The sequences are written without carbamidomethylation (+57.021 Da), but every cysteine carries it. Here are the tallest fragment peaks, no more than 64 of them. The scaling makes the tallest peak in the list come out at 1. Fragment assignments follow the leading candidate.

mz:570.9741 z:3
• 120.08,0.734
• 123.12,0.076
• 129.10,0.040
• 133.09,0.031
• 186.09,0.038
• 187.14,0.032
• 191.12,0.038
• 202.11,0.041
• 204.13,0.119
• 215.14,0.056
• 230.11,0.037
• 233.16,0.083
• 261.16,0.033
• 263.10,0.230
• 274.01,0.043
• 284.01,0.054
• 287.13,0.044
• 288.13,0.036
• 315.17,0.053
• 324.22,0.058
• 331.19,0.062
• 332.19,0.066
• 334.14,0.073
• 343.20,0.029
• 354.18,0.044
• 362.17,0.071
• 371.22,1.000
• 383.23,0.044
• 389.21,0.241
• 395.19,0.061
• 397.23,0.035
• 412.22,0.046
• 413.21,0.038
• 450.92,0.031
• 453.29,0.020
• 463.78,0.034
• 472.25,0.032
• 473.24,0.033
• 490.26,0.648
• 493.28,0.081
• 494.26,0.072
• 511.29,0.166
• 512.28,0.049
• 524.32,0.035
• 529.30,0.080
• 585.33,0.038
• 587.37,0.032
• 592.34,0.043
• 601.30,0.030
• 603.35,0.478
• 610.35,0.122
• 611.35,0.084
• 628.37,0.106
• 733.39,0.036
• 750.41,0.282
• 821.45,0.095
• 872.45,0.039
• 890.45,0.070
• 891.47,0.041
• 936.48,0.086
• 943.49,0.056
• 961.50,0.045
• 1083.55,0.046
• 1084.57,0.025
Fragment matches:
mz,ion
204.13,y2 +GK
332.19,y3 +Q
389.21,y4 +G
490.26,y5 +T
603.35,y6 +I
750.41,y7 +F
821.45,y8 +A
936.48,y9 +D
1083.55,y10 +F
230.11,b2 +QT
343.20,b3 +L
529.30,b5 +SV
628.37,b6 +V
890.45,b8 +FD
961.50,b9 +A
129.10,y1-H2O
315.17,y3-NH3
472.25,y5-H2O
473.24,y5-NH3
585.33,y6-H2O
733.39,y7-NH3
412.22,b4-H2O
413.21,b4-NH3
511.29,b5-H2O
610.35,b6-H2O
611.35,b6-NH3
872.45,b8-H2O
943.49,b9-H2O
186.09,int GQ
187.14,int TL-CO
215.14,int TL
233.16,int FI-CO
261.16,int FI
263.10,int FD
287.13,int TGQ
334.14,int FDA
362.17,int VFD
120.08,immonium F
Peptide call: QTLSVVFDAFITGQGK (confidence 99%)
Chemical formula: C78H123N19O24; Calculated monoisotopic mass: 1709.8988 Da; From protein: GPI-anchor transamidase component PIGT (PIGT, Q969N2); Observed mass: 1709.900 Da; Residues whose order the peaks leave open: Q1-T2, S4-V5, G15-K16

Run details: In terms of species, the sample is from Homo sapiens. The sample was digested using trypsin. Note that fragmentation was by HCD.